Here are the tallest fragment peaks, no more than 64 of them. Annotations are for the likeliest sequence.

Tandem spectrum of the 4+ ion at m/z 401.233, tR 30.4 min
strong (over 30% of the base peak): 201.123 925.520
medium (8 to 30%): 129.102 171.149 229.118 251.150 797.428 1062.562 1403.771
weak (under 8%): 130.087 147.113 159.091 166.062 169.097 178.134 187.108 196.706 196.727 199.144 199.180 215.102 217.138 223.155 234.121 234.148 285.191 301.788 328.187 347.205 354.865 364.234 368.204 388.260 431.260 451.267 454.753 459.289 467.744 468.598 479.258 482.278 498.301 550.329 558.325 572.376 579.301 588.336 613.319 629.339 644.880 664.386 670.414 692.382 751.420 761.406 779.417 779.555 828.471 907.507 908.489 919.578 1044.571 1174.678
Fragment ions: 147.113 is y1, 234.148 is y2, 558.325 is y5, 828.471 is y7, 925.520 is y8, 354.865 is y9+++, 588.336 is y10++, 644.880 is y11++, 1403.771 is y12, 468.598 is y12+++, 199.144 is b2, 129.102 is y1-H2O, 130.087 is y1-NH3, 907.507 is y8-H2O, 908.489 is y8-NH3, 454.753 is y8-NH3++, 1044.571 is y9-H2O, 171.149 is a2, 187.108 is internal VD-CO, 201.123 is internal IS, 215.102 is internal VD, 223.155 is internal LH-CO, 229.118 is internal DI, 251.150 is internal LH, 328.187 is internal VDI, 364.234 is internal ILH, 368.204 is internal PNR, 479.258 is internal DILH, 579.301 is internal PNRPN, 692.382 is internal PNRPNI
Rank 1: VVDILHPNRPNISK
Match confidence: very high
PTMs: none
Calculated monoisotopic mass: 1600.9049 Da
Cleavages seen: 9 of 13
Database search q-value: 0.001
Protein: 40S ribosomal protein S24 (SMACR_06911, A0A8S8ZZP5)
Observed mass: 1600.903 Da
Order not shown by the fragments: N8-R9, P10-I12

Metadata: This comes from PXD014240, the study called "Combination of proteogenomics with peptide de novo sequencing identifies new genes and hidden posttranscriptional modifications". Species sampled: Sordaria macrospora. Sample details: strain: R19027 (wild type); genotype: wild type; genome: PRJNA391581; material: mycelium; time: 7 days; medium: BMM liquid medium; method: trypsin digestion, pH 8. Protein digestion was performed with trypsin.